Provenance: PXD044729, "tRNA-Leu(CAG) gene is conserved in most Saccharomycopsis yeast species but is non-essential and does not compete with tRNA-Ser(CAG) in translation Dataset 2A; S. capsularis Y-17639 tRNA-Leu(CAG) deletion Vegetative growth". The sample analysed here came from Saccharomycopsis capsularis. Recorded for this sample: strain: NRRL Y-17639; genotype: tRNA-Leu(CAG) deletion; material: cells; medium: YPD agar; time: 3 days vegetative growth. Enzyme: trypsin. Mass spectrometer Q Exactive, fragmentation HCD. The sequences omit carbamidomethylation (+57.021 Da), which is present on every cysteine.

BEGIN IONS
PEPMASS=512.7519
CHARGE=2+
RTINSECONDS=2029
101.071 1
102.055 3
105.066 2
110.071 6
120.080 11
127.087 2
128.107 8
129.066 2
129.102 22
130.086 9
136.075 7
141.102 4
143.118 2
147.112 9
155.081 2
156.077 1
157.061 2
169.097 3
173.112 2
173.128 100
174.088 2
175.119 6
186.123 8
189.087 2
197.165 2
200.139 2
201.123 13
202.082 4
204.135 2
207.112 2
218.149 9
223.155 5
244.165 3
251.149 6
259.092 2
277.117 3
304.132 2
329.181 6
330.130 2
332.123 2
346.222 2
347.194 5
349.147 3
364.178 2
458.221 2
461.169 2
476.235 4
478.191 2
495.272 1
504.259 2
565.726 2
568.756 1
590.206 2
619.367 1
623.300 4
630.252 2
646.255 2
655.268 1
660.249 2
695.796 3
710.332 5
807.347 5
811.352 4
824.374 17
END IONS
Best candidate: SINSFEEAK
Est. probability: 99%
Could also be: -
Modifications: none | Molecular formula: C44H69N11O17 | Monoisotopic mass: 1023.4873 Da | Precursor error: +1.9 ppm | Bonds covered: 7 of 8 | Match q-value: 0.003 | Protein: Serine/threonine-protein phosphatase (DASC09_019270, A0AAV5QIH4) | Precursor neutral mass: 1023.489 Da | Order not fixed by the main ion series: S1-I2
Interpreted peaks: 173.128 (a2), 129.102 (y1-18), 824.374 (y7), 201.123 (b2), 120.080 (imm F), 147.112 (y1), 218.149 (y2), 130.086 (y1-17), 329.181 (y3-18), 807.347 (b7), 710.332 (y6), 347.194 (y3), 476.235 (y4), 623.300 (y5), 202.082 (internal-NS), 277.117 (internal-FE), 102.055 (imm E), 349.147 (internal-NSF), 200.139 (y2-18), 478.191 (internal-NSFE), 259.092 (internal-EE), 458.221 (y4-18), 174.088 (internal-NS-28), 330.130 (internal-EEA)